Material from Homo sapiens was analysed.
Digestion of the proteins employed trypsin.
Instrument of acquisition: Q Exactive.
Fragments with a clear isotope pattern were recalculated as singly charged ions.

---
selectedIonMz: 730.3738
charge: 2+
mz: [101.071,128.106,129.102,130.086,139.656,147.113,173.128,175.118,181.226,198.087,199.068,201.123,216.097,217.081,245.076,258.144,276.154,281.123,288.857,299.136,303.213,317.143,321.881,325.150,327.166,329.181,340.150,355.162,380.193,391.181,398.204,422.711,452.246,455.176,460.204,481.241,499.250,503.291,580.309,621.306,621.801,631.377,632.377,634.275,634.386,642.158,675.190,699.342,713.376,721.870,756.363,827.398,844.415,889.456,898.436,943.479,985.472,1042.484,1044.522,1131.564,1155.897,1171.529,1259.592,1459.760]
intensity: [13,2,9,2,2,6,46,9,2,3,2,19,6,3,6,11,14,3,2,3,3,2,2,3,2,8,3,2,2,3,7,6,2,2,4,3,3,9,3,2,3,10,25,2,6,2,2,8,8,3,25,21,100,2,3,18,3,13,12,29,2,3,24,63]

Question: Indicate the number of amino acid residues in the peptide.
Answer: 13 residues in total.

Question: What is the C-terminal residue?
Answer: Arginine, i.e. R.

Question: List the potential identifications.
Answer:
  TVQSTVPEDAEKR [99%]

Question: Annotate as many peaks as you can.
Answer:
| m/z | ion |
|---|---|
| 844.415 | y7 |
| 173.128 | a2 |
| 1131.564 | y10 |
| 827.398 | y7-NH3 |
| 201.123 | b2 |
| 943.479 | y8 |
| 101.071 | imm(Q) |
| 1044.522 | y9 |
| 258.144 | internal EK |
| 503.291 | y4 |
| 175.118 | y1 |
| 329.181 | b3 |
| 713.376 | b7 |
| 398.204 | b4-H2O |
| 216.097 | internal QS |
| 245.076 | internal ED |
| 422.711 | y7++ |
| 299.136 | internal QST-H2O |
| 217.081 | internal ED-CO |
| 303.213 | y2 |
| 198.087 | internal QS-H2O |
| 621.801 | y11-NH3++ |
| 499.250 | b5-H2O |
| 621.306 | y11-H2O++ |
| 317.143 | internal QST |